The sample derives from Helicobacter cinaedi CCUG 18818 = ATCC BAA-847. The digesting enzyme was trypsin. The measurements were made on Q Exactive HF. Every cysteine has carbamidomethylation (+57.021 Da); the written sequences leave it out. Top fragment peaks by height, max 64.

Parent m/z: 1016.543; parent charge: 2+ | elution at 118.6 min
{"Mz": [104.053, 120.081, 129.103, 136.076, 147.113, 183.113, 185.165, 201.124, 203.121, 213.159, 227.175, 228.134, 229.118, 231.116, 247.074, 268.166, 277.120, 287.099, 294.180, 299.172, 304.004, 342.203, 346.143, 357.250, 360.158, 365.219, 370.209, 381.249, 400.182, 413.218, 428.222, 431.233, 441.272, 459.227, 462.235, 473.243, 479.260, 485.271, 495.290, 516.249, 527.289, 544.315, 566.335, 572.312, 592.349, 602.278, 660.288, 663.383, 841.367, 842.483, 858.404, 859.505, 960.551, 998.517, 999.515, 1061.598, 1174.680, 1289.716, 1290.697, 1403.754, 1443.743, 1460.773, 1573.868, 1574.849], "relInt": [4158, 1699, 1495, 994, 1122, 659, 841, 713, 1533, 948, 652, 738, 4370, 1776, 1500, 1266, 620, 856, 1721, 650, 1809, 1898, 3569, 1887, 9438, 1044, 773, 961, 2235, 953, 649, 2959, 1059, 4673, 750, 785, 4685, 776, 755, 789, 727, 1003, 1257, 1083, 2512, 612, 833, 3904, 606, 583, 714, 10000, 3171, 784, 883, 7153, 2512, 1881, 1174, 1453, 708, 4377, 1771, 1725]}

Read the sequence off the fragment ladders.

Since the precursor at m/z 1016.543 has charge 2+, its neutral mass is 2031.071 Da.

Start at 19.018 (water plus a proton) and follow the y series from the C-terminus:
y1 147.113: +128.095 = K
y2 294.180: +147.067 = F
y3 365.219: +71.039 = A
y4 479.260: +114.041 = N
y5 592.349: +113.089 = L/I
y6 663.383: +71.034 = A
y8 859.505: +196.122 = a gap (could be P + V, in either order)
y9 960.551: +101.046 = T
y10 1061.598: +101.047 = T
y11 1174.680: +113.082 = L/I
y12 1289.716: +115.036 = D
y13 1403.754: +114.038 = N
y14 1460.773: +57.019 = G
y15 1573.868: +113.095 = L/I
From the final y ion to the full peptide (MH+): 458.21 = unidentified residues

b ladder as read from the N-terminus, with a proton (1.007) as the base:
b2 229.118: +228.111 = a gap (could be D + L/I, or E + V, or M + P, in either order)
b3 360.158: +131.040 = M
b4 459.227: +99.069 = V
b5 572.312: +113.085 = L/I
b? 858.404: +286.092 = unidentified residues

Putting the steps together: {228.111}MVLGNDLTT{196.122}ALNAFK. This is not a full sequence. Leu and Ile weigh the same, so both are written L.

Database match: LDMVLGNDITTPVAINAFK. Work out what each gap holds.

Gap 228.111 -> LD (228.111)
Gap 196.122 -> PV (196.121)
Total: 2031.071 Da calculated, 2031.071 Da from the precursor.

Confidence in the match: 99%
Peak annotations:
- y_1, 147.113
- y_2, 294.180
- y_3, 365.219
- y_4, 479.260
- y_5, 592.349
- y_6, 663.383
- y_8, 859.505
- y_9, 960.551
- y_10, 1061.598
- y_11, 1174.680
- y_12, 1289.716
- y_13, 1403.754
- y_14, 1460.773
- y_15, 1573.868
- b_2, 229.118
- b_3, 360.158
- b_4, 459.227
- b_5, 572.312
- b_8, 858.404
- y_1-H2O, 129.103
- y_4-NH3, 462.235
- y_8-NH3, 842.483
- y_14-NH3, 1443.743
- a_2, 201.124
- a_4, 431.233
- a_5, 544.315
- int. VL-CO, 185.165
- int. MV-CO, 203.121
- int. VL, 213.159
- int. IN, 228.134
- int. MV, 231.116
- int. DM, 247.074
- int. PVA, 268.166
- int. GND, 287.099
- int. AIN, 299.172
- int. DMV, 346.143
- int. AINA, 370.209
- int. PVAI, 381.249
- int. LGND, 400.182
- int. PVAIN, 495.290
- imm. M, 104.053
- imm. F, 120.081